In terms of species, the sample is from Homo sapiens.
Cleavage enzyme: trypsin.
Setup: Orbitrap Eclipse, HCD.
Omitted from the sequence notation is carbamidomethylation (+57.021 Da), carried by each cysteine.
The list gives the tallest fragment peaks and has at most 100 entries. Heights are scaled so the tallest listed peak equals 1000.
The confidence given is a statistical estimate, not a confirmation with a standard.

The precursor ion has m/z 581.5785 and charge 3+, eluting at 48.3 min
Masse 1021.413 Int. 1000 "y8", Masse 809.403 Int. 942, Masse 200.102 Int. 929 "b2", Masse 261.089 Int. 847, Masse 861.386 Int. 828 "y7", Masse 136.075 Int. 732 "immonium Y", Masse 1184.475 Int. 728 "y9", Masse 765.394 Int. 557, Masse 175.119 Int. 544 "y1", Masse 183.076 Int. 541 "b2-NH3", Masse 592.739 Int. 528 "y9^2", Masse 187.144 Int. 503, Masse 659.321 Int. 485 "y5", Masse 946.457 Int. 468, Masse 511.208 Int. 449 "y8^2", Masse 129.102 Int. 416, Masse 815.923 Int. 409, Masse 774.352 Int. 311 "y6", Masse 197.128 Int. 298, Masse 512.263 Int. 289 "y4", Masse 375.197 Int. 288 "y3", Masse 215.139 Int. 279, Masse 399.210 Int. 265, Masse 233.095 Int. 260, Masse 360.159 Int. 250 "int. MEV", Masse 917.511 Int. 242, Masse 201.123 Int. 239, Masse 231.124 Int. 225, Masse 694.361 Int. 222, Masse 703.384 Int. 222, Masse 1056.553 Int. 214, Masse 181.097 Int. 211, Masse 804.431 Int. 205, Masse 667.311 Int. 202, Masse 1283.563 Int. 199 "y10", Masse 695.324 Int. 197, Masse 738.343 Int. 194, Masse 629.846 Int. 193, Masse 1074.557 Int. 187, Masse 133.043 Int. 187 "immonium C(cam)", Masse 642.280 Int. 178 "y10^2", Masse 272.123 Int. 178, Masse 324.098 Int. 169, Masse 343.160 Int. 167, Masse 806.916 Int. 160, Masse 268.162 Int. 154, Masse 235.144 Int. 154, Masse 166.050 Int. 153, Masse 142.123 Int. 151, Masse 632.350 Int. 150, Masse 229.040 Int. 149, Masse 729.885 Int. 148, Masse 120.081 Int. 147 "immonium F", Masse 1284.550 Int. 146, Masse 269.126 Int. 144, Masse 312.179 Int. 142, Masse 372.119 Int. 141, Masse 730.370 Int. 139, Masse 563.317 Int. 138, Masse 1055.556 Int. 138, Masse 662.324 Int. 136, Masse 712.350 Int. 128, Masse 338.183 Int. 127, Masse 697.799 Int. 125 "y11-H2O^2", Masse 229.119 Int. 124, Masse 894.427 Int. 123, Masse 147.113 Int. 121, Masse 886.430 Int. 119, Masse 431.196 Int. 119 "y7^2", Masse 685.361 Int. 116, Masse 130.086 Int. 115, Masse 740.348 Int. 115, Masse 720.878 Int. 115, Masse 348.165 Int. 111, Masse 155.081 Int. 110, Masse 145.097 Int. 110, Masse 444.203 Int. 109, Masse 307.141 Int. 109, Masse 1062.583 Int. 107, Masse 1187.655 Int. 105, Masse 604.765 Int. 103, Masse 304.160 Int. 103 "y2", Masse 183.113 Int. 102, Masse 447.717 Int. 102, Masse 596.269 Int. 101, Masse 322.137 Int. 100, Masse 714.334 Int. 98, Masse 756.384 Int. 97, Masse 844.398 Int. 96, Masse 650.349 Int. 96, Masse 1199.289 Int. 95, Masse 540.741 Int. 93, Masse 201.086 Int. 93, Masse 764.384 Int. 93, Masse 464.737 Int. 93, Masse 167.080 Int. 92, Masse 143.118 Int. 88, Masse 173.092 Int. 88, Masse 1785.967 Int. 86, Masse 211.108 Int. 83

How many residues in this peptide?
It has 14 residues.

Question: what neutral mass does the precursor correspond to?
1741.714 Da. Working: subtract the proton mass 1.00728 from the m/z, then multiply by 3.

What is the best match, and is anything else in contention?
{"AQMEVYCSDFHAER": "high"}

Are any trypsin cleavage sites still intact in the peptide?
Zero.

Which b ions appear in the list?
b2.

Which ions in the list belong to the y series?
y1, y2, y3, y4, y5, y6, y7, y8, y9 and y10.

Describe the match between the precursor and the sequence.
Since the calculated m/z is 581.5802, the error works out to -3.0 ppm.